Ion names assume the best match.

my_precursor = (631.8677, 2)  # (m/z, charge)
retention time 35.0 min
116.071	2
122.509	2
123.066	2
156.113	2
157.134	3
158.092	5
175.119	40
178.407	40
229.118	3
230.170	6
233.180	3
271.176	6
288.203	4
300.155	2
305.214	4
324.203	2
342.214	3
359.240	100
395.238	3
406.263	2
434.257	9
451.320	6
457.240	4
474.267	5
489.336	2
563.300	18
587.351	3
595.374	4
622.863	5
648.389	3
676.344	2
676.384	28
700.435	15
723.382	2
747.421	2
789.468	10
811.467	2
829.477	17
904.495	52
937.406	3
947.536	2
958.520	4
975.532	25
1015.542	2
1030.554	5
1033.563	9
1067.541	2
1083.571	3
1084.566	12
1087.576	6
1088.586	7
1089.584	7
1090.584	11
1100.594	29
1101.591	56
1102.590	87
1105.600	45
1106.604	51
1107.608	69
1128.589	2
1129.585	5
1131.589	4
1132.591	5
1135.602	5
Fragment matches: 175.119 [y1 +R]; 288.203 [y2 +I]; 359.240 [y3 +A]; 474.267 [y4 +D]; 587.351 [y5 +I]; 700.435 [y6 +L]; 829.477 [y7 +E]; 434.257 [b1 +(+304.21)-E]; 563.300 [b2 +E]; 676.384 [b3 +L]; 789.468 [b4 +I]; 904.495 [b5 +D]; 975.532 [b6 +A]; 158.092 [y1-NH3]; 271.176 [y2-NH3]; 342.214 [y3-NH3]; 457.240 [y4-NH3]; 811.467 [y7-H2O]; 406.263 [a1]; 648.389 [a3]; 947.536 [a6]; 622.863 [p-H2O(2+)]; 229.118 [ID internal]; 300.155 [IDA internal]; 305.214 [whole tag]
Proposed peptide: (+304.21)-EELIDAIR 0.60; else (+304.21)-EEIIDAIR 0.40
The I/L forms fit the peaks equally well.
Observed mass: 1261.721 Da

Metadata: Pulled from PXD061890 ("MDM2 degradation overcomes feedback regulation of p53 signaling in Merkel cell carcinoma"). The sample was sourced from Homo sapiens. Cells lysed in 8 M urea/EPPS, reduced (TCEP), alkylated (iodoacetamide), methanol-chloroform precipitated, trypsin digested, TMT labelled and fractionated; analysed on Orbitrap Fusion Lumos. Digestion protease: trypsin. For these measurements the instrument was Orbitrap Fusion Lumos and fragmentation was done by HCD.